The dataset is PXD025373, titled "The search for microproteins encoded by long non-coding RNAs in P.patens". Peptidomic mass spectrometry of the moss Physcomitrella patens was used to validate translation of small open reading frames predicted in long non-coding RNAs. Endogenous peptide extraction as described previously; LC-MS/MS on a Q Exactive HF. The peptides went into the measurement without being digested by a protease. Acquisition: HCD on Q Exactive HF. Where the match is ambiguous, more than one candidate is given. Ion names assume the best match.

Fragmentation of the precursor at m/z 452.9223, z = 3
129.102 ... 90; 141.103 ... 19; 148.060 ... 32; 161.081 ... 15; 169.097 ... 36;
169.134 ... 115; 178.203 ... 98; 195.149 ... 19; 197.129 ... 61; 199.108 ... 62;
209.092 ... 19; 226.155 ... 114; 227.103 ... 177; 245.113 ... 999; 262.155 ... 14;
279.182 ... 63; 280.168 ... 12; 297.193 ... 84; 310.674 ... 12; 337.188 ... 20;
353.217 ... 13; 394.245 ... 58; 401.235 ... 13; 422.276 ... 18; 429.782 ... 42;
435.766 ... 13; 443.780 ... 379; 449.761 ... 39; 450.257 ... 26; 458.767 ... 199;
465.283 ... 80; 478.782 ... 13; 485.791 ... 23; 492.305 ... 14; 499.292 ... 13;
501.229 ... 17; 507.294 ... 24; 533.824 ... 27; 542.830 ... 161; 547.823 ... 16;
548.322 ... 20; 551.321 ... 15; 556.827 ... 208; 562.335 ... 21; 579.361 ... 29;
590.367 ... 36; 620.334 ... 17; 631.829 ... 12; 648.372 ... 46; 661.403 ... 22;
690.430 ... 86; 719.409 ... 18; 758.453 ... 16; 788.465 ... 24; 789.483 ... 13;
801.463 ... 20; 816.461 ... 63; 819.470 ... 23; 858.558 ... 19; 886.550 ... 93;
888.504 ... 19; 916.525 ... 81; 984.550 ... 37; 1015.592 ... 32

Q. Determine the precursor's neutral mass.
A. 1355.745 Da, the result of (m/z minus 1.00728) times 3.

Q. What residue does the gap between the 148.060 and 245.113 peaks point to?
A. The gap equals 97.053 and corresponds to proline (P), which has a residue mass of 97.053.

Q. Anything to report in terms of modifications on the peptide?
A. No, nothing to report.

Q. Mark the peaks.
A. 148.060 is y1 +E, 245.113 is y2 +P, 226.155 is b2 +KP, 297.193 is b3 +A, 394.245 is b4 +P, 465.283 is b5 +A, 562.335 is b6 +P, 690.430 is b7 +K, 886.550 is b9 +PV, 443.780 is b9²⁺, 492.305 is b10²⁺ +P, 556.827 is b11²⁺ +E, 227.103 is y2-H2O, 279.182 is b3-H2O, 280.168 is b3-NH3, 547.823 is b11-H2O²⁺, 858.558 is a9, 141.103 is internal-PA-CO, 169.097 is internal-PA, 169.134 is internal-PV-CO, 197.129 is internal-PV, 337.188 is internal-PAPA, 422.276 is internal-PKPV, 590.367 is internal-PAPKPV, 648.372 is internal-PKPVPE, 548.322 is b11-H2O²⁺ 13C

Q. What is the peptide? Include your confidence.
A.
#1 KPAPAPKPVPEPE | high, 99%